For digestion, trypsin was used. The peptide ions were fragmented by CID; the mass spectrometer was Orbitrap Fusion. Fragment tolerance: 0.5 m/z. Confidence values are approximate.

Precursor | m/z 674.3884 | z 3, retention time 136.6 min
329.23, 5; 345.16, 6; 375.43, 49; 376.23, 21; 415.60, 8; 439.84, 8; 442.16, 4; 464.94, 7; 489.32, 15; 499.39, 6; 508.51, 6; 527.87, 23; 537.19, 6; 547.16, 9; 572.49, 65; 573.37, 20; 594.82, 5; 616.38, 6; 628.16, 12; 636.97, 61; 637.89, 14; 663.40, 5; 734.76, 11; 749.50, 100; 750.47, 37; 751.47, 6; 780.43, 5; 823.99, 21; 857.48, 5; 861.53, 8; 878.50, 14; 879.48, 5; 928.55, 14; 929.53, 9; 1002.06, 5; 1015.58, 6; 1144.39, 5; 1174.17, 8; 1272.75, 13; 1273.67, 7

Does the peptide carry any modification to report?
Yes, report a TMT 6/10/11-plex tag on the N-terminus and a TMT 6/10/11-plex tag on K15.

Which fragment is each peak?
y4 at 749.50 | b10^2+ at 572.49 | b11^2+ at 636.97 | y4^2+ at 375.43 | y4 iso1 at 750.47 | b9-H2O^2+ at 527.87 | y1 at 376.23 | y2 at 489.32 | b7 at 928.55 | y5 at 878.50 | b11 at 1272.75 | y8^2+ at 547.16 | b7 iso1 at 929.53 | y5-NH3 at 861.53 | y5^2+ at 439.84 | b7^2+ at 464.94 | b11 iso1 at 1273.67 | b8 at 1015.58 | b8-H2O^2+ at 499.39 | b8^2+ at 508.51 | y5 iso1 at 879.48 | b1 at 329.23 | b6 at 857.48

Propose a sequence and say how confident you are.
1. (+229.16)-VLMGNIASGAEPYIK(+229.16): 99%

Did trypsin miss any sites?
Zero.

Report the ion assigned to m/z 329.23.
At m/z 329.23: b1, corresponding to the first residue (V), charge 1+.

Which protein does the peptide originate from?
Dedicator of cytokinesis protein 10 (DOCK10, Q96BY6), residues 514 to 528.

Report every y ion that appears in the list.
y1, y2, y4, y5 and y8.